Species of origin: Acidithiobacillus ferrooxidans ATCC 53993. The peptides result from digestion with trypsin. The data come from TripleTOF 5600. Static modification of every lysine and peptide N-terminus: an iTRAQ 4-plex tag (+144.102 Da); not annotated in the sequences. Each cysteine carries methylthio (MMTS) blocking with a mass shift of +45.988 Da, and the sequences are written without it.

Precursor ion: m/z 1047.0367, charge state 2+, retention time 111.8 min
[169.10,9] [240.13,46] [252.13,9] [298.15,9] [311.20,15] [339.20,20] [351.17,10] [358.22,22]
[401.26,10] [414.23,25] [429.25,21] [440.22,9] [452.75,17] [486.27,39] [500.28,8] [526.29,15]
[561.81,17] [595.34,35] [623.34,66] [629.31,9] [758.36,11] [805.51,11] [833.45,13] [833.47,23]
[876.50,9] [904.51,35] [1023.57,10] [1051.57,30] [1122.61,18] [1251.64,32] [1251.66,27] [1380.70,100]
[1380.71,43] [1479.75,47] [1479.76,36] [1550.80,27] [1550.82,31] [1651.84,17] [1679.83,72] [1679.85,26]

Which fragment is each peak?
414.23 → y5
358.22 → b3
429.25 → b4
486.27 → b5
623.34 → b6
833.47 → b8
904.51 → b9
1051.57 → b10
526.29 → b10^2
1122.61 → b11
561.81 → b11^2
1251.66 → b12
1380.71 → b13
1479.76 → b14
1550.82 → b15
1679.85 → b16
401.26 → a4
595.34 → a6
240.13 → int(PAA)
339.20 → int(PAAV)

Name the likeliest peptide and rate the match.
- AAAAGHPLAFAEEVAEPAAVG - very high